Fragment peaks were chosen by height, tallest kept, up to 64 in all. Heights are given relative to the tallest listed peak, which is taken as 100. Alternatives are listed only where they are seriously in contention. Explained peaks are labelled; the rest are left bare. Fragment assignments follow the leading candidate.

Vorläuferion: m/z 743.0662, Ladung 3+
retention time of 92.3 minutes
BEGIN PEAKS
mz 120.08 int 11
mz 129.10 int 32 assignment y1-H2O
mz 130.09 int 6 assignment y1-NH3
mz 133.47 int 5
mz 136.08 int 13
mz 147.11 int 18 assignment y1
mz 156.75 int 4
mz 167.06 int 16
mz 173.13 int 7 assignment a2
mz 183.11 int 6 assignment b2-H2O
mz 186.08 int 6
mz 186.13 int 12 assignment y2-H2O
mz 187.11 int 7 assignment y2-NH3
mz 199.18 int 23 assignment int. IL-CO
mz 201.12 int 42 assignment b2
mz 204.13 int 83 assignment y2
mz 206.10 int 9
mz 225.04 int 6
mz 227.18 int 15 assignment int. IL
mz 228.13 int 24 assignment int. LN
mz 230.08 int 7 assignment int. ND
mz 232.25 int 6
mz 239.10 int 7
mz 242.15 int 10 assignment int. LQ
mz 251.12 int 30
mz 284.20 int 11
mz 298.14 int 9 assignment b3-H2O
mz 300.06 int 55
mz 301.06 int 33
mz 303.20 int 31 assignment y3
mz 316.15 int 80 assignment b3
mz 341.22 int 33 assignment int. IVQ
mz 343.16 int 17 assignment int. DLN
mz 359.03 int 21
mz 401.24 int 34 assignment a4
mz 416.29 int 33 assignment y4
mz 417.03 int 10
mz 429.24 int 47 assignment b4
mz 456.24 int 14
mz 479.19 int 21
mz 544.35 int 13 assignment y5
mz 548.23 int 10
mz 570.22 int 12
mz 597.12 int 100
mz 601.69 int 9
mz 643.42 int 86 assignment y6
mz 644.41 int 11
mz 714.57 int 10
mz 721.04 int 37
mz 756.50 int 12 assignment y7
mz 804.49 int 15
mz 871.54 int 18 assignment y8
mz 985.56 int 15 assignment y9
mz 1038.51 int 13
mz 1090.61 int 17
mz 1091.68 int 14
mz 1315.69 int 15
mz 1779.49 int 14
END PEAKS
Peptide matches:
* ISDILQQESDLNDIVQLVGK, 99%
Matched intensity: 56%
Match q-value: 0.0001
Protein match: V-type proton ATPase catalytic subunit A (vapA, Q76NM6)
Residues: 473-492
Observed mass: 2226.177 Da
Residues whose order the peaks leave open: I1-S2, L5-L11

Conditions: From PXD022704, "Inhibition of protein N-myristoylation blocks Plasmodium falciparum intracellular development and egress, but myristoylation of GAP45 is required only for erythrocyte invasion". Species of origin: Plasmodium falciparum 3D7. Conditions of this sample: strain: 3D7; material: schizont-stage parasites (saponin-lysed infected erythrocytes); treatment: vehicle (DMSO); time: 11 hours labelling, 34 to 45 hours post-invasion; medium: RPMI 1640 with Albumax II; extract: YnMyr-labelled proteins, neutravidin enriched. Proteins were proteolysed with trypsin. The measurements were made on Q Exactive.